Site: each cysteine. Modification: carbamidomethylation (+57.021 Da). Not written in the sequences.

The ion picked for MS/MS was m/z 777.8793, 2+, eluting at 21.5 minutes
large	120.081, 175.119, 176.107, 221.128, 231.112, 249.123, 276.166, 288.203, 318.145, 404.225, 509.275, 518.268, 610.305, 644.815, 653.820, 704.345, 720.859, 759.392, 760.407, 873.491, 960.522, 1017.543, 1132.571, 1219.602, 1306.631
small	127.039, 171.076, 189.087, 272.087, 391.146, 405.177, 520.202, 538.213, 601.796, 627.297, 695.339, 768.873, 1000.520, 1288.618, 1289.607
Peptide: FTSSDGSLK[+114.0429]NQTR
Conf.: very strong
Calculated monoisotopic mass: 1553.7434 Da
Error: +0.4 ppm
Bonds covered: 12 of 12
Species: Phaffia rhodozyma
Measured neutral mass: 1553.744 Da
Cleavage: one end was not made by the enzyme
Fragment assignments: {"175.119": "y1", "276.166": "y2", "404.225": "y3", "518.268": "y4", "760.407": "y5", "873.491": "y6", "960.522": "y7", "1017.543": "y8", "509.275": "y8²⁺", "1132.571": "y9", "1219.602": "y10", "610.305": "y10²⁺", "1306.631": "y11", "653.820": "y11²⁺", "704.345": "y12²⁺", "249.123": "b2", "538.213": "b5", "1000.520": "y8-NH3", "601.796": "y10-NH3²⁺", "1288.618": "y11-H2O", "1289.607": "y11-NH3", "644.815": "y11-H2O²⁺", "695.339": "y12-H2O²⁺", "231.112": "b2-H2O", "318.145": "b3-H2O", "405.177": "b4-H2O", "520.202": "b5-H2O", "221.128": "a2", "768.873": "prec-H2O²⁺", "171.076": "int TS-H2O", "189.087": "int TS", "391.146": "int TSSD", "120.081": "immonium F"}

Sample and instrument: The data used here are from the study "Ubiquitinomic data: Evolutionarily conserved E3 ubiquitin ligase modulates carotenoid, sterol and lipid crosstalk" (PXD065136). The sample analysed here came from Phaffia rhodozyma. Recorded for this sample: strain: CBS 6938; genotype: wild type; material: cells; time: 12 h culture; extract: K-ε-GG ubiquitin remnant peptide enrichment. The protease here was trypsin. Data were collected with HCD fragmentation on Q Exactive HF-X.